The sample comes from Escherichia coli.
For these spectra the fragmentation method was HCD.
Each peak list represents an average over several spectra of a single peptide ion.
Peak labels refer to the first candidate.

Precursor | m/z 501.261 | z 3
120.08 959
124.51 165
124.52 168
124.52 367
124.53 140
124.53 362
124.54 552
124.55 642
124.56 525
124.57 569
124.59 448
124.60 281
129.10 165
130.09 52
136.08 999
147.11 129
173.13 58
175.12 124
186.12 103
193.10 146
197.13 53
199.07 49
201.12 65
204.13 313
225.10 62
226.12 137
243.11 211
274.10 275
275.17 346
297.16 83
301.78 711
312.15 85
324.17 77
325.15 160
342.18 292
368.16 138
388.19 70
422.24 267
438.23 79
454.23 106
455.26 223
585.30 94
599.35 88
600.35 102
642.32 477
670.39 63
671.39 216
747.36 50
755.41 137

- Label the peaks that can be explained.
    136.08 Y immonium
  120.08 F immonium
  642.32 y6
  275.17 y3
  204.13 y2
  342.18 b3
  422.24 y4
  455.26 b4
  243.11 b2
  129.10 y1-H2O
  325.15 b3-NH3
  368.16 internal GYF
  755.41 y7
  147.11 y1
  186.12 y2-H2O
  585.30 y5
  438.23 b4-NH3
  324.17 b3-H2O
  225.10 b2-H2O
  130.09 y1-NH3
  747.36 b6

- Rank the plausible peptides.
  QNVLYELGYFAGK
Conf.: almost certain
Not ruled out: none

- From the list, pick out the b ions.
  b2, b3, b4 and b6.

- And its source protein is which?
  Uncharacterized protein YuaY (yuaY, Q9JMR6), residues 230 to 242.

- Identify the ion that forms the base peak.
  m/z 136.08 is assigned as Y immonium, that is, the immonium ion of tyrosine.

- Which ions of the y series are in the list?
  y1, y2, y3, y4, y5, y6 and y7.